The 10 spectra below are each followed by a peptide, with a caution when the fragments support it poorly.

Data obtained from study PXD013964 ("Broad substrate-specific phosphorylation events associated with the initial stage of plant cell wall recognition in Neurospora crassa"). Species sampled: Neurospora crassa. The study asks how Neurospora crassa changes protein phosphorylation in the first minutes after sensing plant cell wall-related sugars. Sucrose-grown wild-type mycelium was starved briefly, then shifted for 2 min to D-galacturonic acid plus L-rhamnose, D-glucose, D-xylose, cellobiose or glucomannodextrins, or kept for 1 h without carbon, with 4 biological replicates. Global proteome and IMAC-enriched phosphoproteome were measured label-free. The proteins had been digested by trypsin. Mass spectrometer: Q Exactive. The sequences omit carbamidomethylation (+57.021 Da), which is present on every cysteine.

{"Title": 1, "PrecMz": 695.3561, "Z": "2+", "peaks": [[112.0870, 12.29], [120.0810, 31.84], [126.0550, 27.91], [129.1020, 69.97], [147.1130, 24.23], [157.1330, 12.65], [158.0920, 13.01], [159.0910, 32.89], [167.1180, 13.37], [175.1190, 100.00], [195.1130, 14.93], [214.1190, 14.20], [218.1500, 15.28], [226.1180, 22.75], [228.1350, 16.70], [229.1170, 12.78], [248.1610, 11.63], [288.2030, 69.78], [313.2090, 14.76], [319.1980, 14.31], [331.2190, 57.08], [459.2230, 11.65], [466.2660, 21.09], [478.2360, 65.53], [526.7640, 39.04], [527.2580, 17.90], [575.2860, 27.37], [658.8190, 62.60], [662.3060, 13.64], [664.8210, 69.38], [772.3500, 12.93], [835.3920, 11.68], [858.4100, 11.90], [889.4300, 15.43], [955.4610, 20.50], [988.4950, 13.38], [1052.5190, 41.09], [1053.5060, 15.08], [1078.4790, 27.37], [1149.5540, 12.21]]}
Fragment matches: y1 = 175.12, y7 = 858.41, y8 = 955.46, y8^2 = 478.24, y9 = 1052.52, y9^2 = 526.76, y10 = 1149.55, y10^2 = 575.29, y1-NH3 = 158.09, R-NH3 immonium = 112.09
Leading candidate: AAPPPPPTQEMPR with an M+1 precursor
Posterior probability: 0.90
Modifications: none
Monoisotopic mass: 1387.6918 Da
Matched intensity: 31%
Residues whose order the peaks leave open: A1-P3, P7-P12

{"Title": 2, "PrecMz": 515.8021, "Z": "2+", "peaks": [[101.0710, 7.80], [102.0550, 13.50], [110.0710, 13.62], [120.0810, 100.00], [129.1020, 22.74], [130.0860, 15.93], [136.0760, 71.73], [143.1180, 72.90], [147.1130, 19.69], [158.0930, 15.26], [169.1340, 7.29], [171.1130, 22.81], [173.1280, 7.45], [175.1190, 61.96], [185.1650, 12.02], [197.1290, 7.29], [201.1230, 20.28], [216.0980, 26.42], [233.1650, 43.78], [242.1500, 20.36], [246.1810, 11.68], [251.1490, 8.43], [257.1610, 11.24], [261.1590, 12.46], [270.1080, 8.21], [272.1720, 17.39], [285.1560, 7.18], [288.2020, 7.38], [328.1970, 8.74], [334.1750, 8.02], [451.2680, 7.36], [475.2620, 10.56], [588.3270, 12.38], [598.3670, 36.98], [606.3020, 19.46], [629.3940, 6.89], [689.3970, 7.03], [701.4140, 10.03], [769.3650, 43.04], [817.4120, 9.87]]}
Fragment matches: y1 = 175.12, y3 = 451.27, y4 = 588.33, y5 = 701.41, b2 = 216.10, y1-NH3 = 158.09, H immonium = 110.07, Y immonium = 136.08
Leading candidate: TNILHLYR with an M+1 precursor
Posterior probability: 0.90
Modifications: none
Monoisotopic mass: 1028.5767 Da
Matched intensity: 26%
Residues whose order the peaks leave open: T1-N2, L6-Y7

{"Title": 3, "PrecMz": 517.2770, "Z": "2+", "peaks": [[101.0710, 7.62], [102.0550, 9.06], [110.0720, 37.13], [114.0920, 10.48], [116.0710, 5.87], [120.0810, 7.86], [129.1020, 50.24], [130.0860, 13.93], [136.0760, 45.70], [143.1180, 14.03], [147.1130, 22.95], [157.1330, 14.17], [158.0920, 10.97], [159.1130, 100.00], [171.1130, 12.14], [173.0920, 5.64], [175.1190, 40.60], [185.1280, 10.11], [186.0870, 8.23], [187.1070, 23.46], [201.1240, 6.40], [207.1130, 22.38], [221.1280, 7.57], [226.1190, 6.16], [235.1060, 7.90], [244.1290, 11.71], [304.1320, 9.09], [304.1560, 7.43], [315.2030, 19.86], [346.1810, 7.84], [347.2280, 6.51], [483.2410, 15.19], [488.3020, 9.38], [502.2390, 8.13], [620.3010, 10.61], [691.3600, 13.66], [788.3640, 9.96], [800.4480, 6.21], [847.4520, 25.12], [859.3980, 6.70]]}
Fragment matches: y1 = 147.11, y3 = 347.23, y6 = 691.36, y6^2 = 346.18, y8 = 847.45, b2 = 187.11, b3 = 244.13, b8 = 788.36, y1-H2O = 129.10, y1-NH3 = 130.09, b3-H2O = 226.12, a2 = 159.11
Leading candidate: SVGVSNE[Methyl]TVK
Posterior probability: 0.85
Modifications: methylation on E7
Monoisotopic mass: 1032.5451 Da
Precursor mass error: -5.5 ppm
Matched intensity: 44%
Residues whose order the peaks leave open: S1-V2, S5-E7

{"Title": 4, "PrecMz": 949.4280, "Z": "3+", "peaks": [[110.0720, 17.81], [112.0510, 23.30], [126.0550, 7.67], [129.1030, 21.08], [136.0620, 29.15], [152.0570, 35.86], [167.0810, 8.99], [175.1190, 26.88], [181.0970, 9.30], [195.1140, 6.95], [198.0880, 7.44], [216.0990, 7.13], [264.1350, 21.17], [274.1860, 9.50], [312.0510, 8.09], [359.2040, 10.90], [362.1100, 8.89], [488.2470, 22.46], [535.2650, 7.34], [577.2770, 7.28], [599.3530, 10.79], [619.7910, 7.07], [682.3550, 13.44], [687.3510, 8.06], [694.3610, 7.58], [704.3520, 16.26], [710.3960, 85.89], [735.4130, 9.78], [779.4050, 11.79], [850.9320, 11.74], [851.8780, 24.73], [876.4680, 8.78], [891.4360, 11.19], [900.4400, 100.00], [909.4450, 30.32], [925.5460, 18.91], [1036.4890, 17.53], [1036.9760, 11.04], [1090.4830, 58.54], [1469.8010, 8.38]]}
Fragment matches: y1 = 175.12, y2 = 274.19, y5 = 599.35, y8 = 925.55, y14 = 1469.80, y14^2 = 735.41, b2-CH4SO = 181.10
Leading candidate: M[Oxidation]PPSQSGS[Phospho]PGSS[Phospho]VPTSSATPTKPVEVR with an M+2 precursor
Posterior probability: 0.10
Alternative assignments: M[Oxidation]PPSQS[Phospho]GS[Phospho]PGSSVPTSSATPTKPVEVR with an M+2 precursor [0.10]; M[Oxidation]PPS[Phospho]QSGS[Phospho]PGSSVPTSSATPTKPVEVR with an M+2 precursor [0.10]; M[Oxidation]PPSQSGS[Phospho]PGS[Phospho]SVPTSSATPTKPVEVR with an M+2 precursor [0.05]
The site of the modification is ambiguous.

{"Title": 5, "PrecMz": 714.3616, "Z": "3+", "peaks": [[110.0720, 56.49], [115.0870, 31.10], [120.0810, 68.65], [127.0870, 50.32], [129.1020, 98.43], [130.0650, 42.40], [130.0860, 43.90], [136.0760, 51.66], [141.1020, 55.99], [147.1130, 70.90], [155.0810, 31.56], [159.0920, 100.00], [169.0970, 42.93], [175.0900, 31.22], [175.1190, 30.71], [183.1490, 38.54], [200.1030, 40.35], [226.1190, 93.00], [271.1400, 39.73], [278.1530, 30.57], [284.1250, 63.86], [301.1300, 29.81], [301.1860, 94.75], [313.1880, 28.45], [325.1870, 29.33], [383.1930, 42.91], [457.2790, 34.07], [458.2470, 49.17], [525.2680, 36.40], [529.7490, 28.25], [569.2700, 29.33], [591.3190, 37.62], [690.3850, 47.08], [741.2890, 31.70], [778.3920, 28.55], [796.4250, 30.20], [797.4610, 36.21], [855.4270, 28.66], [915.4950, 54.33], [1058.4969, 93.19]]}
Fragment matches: y1 = 147.11, y2 = 278.15, y5 = 591.32, y6 = 690.39, y8 = 915.50, y8^2 = 458.25, y1-H2O = 129.10, y1-NH3 = 130.09, b7-H2O = 778.39, a2 = 175.09, internal PQV = 325.19, internal PQVAE = 525.27, H immonium = 110.07
Leading candidate: AMLE[Methyl]HSLVESDPQVAEIMK
Posterior probability: 0.35

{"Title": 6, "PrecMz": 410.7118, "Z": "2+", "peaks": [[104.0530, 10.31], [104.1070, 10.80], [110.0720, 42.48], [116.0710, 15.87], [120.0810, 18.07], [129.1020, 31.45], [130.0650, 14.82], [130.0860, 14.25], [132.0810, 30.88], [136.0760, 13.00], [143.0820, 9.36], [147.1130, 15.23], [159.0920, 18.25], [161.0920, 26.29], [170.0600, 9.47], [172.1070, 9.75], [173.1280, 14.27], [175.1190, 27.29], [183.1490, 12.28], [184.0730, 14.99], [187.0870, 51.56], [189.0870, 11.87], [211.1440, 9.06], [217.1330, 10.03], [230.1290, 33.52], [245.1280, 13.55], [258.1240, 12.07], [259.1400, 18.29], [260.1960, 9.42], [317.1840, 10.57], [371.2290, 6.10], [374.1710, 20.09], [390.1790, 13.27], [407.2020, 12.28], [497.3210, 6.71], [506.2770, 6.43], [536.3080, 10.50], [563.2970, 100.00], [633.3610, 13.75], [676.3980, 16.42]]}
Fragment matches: y3 = 407.20, y4 = 506.28, y5 = 563.30, b2 = 258.12, y1-NH3 = 172.11, y2-NH3 = 259.14, y3-NH3 = 390.18, y4-NH3^2 = 245.13, a2 = 230.13, M immonium = 104.05, W immonium = 159.09
Leading candidate: AWGVMSR[Methyl]
Posterior probability: 0.75

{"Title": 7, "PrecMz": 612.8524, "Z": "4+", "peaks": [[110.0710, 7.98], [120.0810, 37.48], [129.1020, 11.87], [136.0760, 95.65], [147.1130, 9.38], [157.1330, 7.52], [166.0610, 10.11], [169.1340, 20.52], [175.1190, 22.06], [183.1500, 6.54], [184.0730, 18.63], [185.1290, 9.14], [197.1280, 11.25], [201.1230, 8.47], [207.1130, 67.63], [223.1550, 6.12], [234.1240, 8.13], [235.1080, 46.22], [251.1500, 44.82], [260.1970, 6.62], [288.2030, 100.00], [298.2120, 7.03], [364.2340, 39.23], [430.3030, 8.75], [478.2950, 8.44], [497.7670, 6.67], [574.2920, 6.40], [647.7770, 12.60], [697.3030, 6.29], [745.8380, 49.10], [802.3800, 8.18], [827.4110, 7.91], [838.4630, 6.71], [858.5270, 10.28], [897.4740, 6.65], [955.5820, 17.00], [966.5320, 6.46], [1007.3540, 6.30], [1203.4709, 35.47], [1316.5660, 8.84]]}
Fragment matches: y1 = 147.11, y2 = 260.20, y4 = 430.30, y8 = 858.53, y9 = 955.58, y9^2 = 478.30, b2 = 251.15, b3 = 364.23, y1-H2O = 129.10, a2 = 223.16, H immonium = 110.07, Y immonium = 136.08
Leading candidate: IHIPGKDIIVDQYPSDLLGLLK with an M+1 precursor
Posterior probability: 0.85
Modifications: none
Monoisotopic mass: 2446.3835 Da
Matched intensity: 33%
Residues whose order the peaks leave open: I1-H2, P4-Y13, S15-L18, G19-L20

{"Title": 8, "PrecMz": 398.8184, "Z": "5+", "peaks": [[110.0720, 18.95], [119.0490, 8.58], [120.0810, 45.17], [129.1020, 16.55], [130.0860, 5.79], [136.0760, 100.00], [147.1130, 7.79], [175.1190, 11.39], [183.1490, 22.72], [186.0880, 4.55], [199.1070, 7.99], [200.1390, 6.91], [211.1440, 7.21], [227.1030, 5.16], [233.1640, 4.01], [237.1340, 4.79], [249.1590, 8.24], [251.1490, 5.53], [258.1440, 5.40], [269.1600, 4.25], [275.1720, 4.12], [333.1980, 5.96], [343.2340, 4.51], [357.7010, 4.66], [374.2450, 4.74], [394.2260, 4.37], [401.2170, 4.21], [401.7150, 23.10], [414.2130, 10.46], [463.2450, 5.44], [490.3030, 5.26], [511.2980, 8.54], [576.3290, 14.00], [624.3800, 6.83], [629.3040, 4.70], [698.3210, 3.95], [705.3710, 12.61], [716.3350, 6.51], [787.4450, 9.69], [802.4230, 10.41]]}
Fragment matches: y1 = 147.11, y2 = 275.17, y3 = 374.25, y4 = 511.30, y5 = 624.38, y6 = 787.45, y6^2 = 394.23, y8^3 = 333.20, b5 = 629.30, y1-H2O = 129.10, y1-NH3 = 130.09, y2-NH3 = 258.14, internal PI-CO = 183.15, internal PI = 211.14, internal HV = 237.13, internal LH = 251.15, internal YLH = 414.21, H immonium = 110.07, F immonium = 120.08, Y immonium = 136.08
Leading candidate: KHSEFISYPIYLHVQK with an M+1 precursor
Posterior probability: 0.99
Modifications: none
Monoisotopic mass: 1988.0520 Da
Matched intensity: 66%
Residues whose order the peaks leave open: K1-F5, I6-Y8, P9-I10

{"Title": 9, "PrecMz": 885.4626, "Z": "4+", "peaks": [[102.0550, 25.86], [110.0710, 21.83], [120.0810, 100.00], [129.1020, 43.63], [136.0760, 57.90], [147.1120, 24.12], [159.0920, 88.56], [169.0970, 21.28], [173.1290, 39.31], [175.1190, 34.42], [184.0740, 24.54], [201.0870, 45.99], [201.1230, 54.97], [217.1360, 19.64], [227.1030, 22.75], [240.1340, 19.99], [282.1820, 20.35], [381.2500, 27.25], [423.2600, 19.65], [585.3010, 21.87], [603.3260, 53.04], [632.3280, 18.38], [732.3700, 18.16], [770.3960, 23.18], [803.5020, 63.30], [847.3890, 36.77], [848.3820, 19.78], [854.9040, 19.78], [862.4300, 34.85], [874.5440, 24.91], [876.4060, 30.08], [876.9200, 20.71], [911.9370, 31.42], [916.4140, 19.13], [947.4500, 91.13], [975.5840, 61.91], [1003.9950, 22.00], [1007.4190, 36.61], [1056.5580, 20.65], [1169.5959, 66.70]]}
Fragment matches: y1 = 147.11, y3 = 423.26, y7 = 803.50, y8 = 874.54, y9 = 975.58, b16^2 = 876.41, b17^2 = 911.94, b18^2 = 947.45, b19^2 = 1004.00, y1-H2O = 129.10, b10-H2O = 1169.60, b10-H2O^2 = 585.30, internal AP = 169.10, internal VT-CO = 173.13, internal AE = 201.09, internal VT = 201.12, internal APA = 240.13, internal PAI = 282.18, internal PAIV = 381.25, E immonium = 102.06, F immonium = 120.08, Y immonium = 136.08
Leading candidate: VADKLRDEYPFGASSDAALAEAEGVTAPAIVLYK with an M+1 precursor
Posterior probability: 0.90
Modifications: none
Monoisotopic mass: 3536.8039 Da
Matched intensity: 63%
Residues whose order the peaks leave open: V1-D16, A20-V25, P28-V31, L32-Y33

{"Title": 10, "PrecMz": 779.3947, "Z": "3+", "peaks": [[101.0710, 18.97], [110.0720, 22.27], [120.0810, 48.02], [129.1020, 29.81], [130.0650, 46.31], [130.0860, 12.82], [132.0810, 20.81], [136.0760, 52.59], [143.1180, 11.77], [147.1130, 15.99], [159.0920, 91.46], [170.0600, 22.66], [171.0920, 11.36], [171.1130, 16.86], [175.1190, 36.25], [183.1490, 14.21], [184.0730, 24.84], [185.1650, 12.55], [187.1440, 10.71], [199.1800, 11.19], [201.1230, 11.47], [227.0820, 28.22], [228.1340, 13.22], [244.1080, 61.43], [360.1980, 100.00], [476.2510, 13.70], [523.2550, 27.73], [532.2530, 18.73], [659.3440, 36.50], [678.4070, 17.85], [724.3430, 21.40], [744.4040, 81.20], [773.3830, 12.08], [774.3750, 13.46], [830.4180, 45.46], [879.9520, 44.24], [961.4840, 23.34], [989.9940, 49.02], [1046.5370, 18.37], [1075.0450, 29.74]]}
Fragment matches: y1 = 175.12, y4 = 360.20, y7 = 659.34, y8 = 774.38, y10^2 = 523.26, y14^2 = 724.34, y16^2 = 830.42, y17^2 = 879.95, y18^2 = 961.48, y19^2 = 989.99, y20^2 = 1046.54, y21^2 = 1075.05, b2 = 244.11, prec-NH3^3 = 773.38, internal GL-CO = 143.12, internal GL = 171.11, internal GLG = 228.13, Y immonium = 136.08, W immonium = 159.09
Leading candidate: WGLGYVVLTSVDRDDLADGGAR with an M+1 precursor
Posterior probability: 0.99
Modifications: none
Monoisotopic mass: 2334.1604 Da
Matched intensity: 59%
Residues whose order the peaks leave open: V7-L8, T9-D12, R13-D14, L16-D18, G19-A21